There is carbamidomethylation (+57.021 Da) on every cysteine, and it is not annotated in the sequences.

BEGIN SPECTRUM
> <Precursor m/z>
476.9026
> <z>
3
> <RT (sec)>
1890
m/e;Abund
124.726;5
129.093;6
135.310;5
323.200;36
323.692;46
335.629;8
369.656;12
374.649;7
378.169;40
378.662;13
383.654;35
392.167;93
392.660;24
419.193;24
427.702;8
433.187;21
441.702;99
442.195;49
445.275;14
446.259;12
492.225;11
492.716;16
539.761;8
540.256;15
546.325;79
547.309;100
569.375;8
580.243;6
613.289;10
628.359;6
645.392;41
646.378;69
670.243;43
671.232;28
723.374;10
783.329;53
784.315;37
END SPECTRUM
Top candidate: SHSDENIVTLQ[+0.9840]GK
Conf.: 0.20
Other candidates: SHSDEN[+0.9840]IVTLQGK (confidence 0.10)
Neutral mass: 1427.686 Da
Ion assignments for the leading candidate:
446.26 → y4
547.31 → y5
646.38 → y6
323.69 → y6^2
670.24 → b6
335.63 → b6^2
783.33 → b7
392.17 → b7^2
441.70 → b8^2
492.23 → b9^2
613.29 → b11^2
383.65 → b7-17^2
433.19 → b8-17^2
539.76 → b10-18^2
540.26 → b10-17^2

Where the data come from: Organism: Plasmodium falciparum 3D7. Sample details: material: schizonts (in human erythrocytes); extract: anti-HA immunoprecipitate, SDS-PAGE gel band; fraction: gel band A. Digestion of the proteins employed trypsin. Spectra were acquired by CID fragmentation; the instrument was Orbitrap Fusion Lumos.